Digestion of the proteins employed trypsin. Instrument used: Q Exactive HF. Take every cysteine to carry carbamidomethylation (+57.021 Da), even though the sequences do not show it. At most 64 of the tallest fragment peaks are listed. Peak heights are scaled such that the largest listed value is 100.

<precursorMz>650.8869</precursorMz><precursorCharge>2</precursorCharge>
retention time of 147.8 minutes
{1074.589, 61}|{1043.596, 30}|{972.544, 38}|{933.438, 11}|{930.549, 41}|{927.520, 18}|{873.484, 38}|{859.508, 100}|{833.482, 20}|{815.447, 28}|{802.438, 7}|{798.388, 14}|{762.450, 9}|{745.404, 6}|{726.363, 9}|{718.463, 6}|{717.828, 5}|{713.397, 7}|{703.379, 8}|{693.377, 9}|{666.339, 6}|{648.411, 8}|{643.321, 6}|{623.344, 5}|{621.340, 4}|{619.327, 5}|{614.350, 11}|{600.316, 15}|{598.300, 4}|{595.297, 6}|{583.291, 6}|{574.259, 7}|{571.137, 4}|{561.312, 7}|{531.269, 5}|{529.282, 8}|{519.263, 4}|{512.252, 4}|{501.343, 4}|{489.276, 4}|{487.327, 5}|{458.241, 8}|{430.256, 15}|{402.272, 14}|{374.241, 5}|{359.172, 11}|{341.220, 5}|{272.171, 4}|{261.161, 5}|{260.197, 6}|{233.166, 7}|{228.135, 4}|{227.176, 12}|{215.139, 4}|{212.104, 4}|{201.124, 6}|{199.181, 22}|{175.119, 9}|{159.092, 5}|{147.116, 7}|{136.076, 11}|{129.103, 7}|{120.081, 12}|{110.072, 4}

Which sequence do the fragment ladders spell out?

Since the precursor at m/z 650.8869 has charge 2+, its neutral mass is 1299.759 Da.

Here is the y series, read from the C-terminus and starting from water plus a proton (19.018):
y2 260.197: +241.179 = perhaps K + L/I (order unknown)
y4 402.272: +142.075 = maybe A + A
y5 501.343: +99.071 = V
y6 648.411: +147.068 = F
y7 762.450: +114.039 = N
y8 859.508: +97.058 = P
y10 1074.589: +215.081 = perhaps N + T, or Q + S (order unknown)
Delta mass, final y ion to intact peptide (MH+): 226.18 = maybe L/I + L/I

So far the sequence reads <gap 226.18><gap 215.081>PNFV<gap 142.075><gap 241.179>, with masses in place of the unread parts.

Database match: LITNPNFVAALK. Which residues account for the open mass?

LI weighs 226.168, for the gap of 226.18.
TN weighs 215.091, for the gap of 215.081.
AA weighs 142.074, for the gap of 142.075.
LK weighs 241.179, for the gap of 241.179.
The peptide's calculated mass is 1299.755 Da.

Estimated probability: 99%
Assignments: 260.197 is y2, 402.272 is y4, 501.343 is y5, 648.411 is y6, 762.450 is y7, 859.508 is y8, 430.256 is y8(2+), 1074.589 is y10, 227.176 is b2, 129.103 is y1-H2O, 529.282 is y10-NH3(2+), 199.181 is a2, 359.172 is int PNF, 458.241 is int PNFV, 600.316 is int PNFVAA, 120.081 is imm(F)